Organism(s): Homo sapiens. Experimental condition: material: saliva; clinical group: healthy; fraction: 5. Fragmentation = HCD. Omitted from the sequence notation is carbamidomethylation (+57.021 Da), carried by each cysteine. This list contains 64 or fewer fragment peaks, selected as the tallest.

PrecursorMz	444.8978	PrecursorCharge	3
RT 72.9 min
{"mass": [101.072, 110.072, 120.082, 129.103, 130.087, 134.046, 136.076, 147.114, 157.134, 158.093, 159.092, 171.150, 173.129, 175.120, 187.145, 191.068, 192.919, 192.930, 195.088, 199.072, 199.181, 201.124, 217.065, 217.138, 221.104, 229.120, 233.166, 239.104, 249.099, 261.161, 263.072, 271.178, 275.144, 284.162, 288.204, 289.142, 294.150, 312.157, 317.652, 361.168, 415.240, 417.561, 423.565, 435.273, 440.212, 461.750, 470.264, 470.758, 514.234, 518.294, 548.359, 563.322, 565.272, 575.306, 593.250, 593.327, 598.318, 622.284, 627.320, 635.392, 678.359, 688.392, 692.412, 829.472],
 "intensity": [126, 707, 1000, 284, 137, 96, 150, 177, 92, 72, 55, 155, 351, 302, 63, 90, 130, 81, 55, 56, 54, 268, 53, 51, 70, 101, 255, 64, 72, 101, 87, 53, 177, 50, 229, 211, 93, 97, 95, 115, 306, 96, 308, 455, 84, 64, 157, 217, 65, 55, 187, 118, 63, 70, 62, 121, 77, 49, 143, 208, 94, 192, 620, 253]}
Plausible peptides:
1. M(ox)DLQHGSLFLR, 0.99
PTMs: oxidation on M1 | Monoisotopic mass: 1331.6656 Da | Source protein: L-lactate dehydrogenase A chain (LDHA, P00338) | Position in protein: 63-73 | Organism: Homo sapiens | Observed mass: 1331.672 Da | Order not shown by the fragments: L3-Q4
What each peak is:
ion	m/z
imm Q	101.07
imm H	110.07
imm F	120.08
y1-NH3	158.09
int. SL-CO	173.13
y1	175.12
int. HG	195.09
b2-CH4SO	199.07
int. SL	201.12
int. DL	229.12
int. LF-CO	233.17
int. LF	261.16
b2	263.07
y2-NH3	271.18
y2	288.20
b3-CH4SO	312.16
y7++	415.24
prec-CH4SO+++	423.57
y3	435.27
y8-H2O++	470.26
y8-NH3++	470.76
b9-H2O++	514.23
y4	548.36
y10++	593.33
y5	635.39
y6	692.41
y7	829.47